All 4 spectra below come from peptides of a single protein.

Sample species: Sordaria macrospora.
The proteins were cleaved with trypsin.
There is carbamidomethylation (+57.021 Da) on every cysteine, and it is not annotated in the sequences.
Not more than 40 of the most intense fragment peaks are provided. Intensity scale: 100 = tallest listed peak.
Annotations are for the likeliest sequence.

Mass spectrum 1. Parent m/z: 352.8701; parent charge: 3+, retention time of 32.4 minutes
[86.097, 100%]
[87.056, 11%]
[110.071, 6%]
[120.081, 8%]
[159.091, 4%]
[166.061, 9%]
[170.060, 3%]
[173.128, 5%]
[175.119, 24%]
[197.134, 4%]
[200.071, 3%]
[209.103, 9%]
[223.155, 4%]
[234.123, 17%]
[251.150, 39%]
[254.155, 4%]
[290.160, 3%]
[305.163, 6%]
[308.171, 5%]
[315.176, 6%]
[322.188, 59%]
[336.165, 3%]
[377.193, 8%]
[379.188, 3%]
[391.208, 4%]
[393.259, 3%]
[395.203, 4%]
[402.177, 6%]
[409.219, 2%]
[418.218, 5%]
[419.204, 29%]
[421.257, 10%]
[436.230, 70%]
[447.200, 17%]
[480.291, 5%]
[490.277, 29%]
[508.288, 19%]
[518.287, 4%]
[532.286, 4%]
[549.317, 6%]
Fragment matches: L/I immonium 86.097, N immonium 87.056, H immonium 110.071, F immonium 120.081, y1 175.119, internal HA 209.103, a2 223.155, b2 251.150, y2-NH3 305.163, internal HAV 308.171, y8+++ 315.176, b3 322.188, a4 393.259, internal HAVS 395.203, y3-H2O 418.218, y3-NH3 419.204, b4 421.257, y3 436.230, a5 480.291, b5-H2O 490.277, b5 508.288, y4-NH3 532.286, y4 549.317
Candidate: IHAVSLNFR
Match confidence: confident
Close rivals: none

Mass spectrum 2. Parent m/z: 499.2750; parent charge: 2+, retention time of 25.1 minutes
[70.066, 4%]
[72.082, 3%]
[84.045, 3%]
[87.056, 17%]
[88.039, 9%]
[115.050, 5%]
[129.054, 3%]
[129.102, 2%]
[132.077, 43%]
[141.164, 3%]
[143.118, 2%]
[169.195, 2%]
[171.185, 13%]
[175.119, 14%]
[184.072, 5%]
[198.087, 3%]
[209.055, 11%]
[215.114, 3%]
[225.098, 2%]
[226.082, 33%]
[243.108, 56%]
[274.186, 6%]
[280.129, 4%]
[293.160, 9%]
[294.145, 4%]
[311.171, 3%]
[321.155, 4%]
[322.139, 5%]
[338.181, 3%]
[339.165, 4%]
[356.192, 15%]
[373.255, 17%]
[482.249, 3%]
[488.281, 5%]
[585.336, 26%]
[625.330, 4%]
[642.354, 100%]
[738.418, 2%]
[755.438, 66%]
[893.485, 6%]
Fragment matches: P immonium 70.066, V immonium 72.082, Q-NH3 immonium 84.045, a1 87.056, D immonium 88.039, y1 175.119, a2 215.114, b2-H2O 225.098, b2-NH3 226.082, b2 243.108, y2 274.186, b3-H2O 338.181, b3-NH3 339.165, b3 356.192, y3 373.255, y4 488.281, y5 585.336, y6-NH3 625.330, y6 642.354, y7-NH3 738.418, y7 755.438
Candidate: NQLGPDVVR
Match confidence: confident
Close rivals: none

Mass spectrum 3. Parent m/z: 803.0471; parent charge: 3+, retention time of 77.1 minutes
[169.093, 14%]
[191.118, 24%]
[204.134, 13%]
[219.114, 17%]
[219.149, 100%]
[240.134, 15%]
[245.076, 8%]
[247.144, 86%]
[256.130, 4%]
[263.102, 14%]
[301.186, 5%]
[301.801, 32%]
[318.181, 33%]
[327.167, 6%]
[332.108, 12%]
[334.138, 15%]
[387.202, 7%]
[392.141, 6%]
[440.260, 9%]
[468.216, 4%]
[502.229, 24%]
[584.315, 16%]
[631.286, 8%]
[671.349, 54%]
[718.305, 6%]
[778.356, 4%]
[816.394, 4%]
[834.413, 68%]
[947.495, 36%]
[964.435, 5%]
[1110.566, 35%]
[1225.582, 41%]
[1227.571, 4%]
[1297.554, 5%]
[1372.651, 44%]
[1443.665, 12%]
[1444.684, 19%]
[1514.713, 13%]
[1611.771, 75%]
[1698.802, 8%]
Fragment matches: internal FA-CO 191.118, y2 204.134, internal FA 219.114, a2 219.149, internal PAA 240.134, internal DE 245.076, b2 247.144, internal SPA 256.130, internal FD 263.102, b3 318.181, y7-H2O++ 327.167, internal DES 332.108, internal AFD 334.138, internal PAAF 387.202, y4 440.260, internal PAAFD 502.229, y6 584.315, y7 671.349, y8-H2O 816.394, y8 834.413, y9 947.495, b9 964.435, y10 1110.566, y11 1225.582, b12 1297.554, y12 1372.651, y13 1443.665, y14 1514.713, y15 1611.771, y16 1698.802
Candidate: VFAFDESPAAFDYLYSGSHVGK
Match confidence: confident
Close rivals: none

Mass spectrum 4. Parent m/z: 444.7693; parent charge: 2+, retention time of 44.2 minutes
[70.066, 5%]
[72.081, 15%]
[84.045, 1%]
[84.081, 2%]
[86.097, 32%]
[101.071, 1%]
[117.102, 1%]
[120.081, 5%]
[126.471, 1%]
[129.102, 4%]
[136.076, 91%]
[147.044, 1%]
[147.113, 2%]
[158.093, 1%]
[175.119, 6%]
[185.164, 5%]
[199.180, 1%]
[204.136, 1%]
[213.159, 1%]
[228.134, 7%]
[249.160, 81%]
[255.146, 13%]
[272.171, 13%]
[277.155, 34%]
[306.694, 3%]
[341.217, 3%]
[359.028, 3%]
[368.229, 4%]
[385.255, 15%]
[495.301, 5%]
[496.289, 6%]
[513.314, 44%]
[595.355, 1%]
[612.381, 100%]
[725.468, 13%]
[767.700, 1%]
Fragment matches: P immonium 70.066, V immonium 72.081, Q-NH3 immonium 84.045, L/I immonium 86.097, Q immonium 101.071, Y immonium 136.076, y1-NH3 158.093, y1 175.119, internal LV-CO 185.164, internal LV 213.159, internal VQ 228.134, a2 249.160, y2-NH3 255.146, y2 272.171, b2 277.155, y5++ 306.694, internal LVQ 341.217, y3-NH3 368.229, y3 385.255, y4-H2O 495.301, y4-NH3 496.289, y4 513.314, y5-NH3 595.355, y5 612.381, y6 725.468
Candidate: YLVQLPR
Match confidence: confident
Close rivals: none

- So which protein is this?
  Enoyl reductase (ER) domain-containing protein (SMACR_03687, A0A8S8ZW66).

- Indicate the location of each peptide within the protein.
  IHAVSLNFR (43-51), YLVQLPR (134-140), NQLGPDVVR (210-218), VFAFDESPAAFDYLYSGSHVGK (327-348).

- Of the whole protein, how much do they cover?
  Residues covered: 47; residues in the protein: 356; coverage: 13%.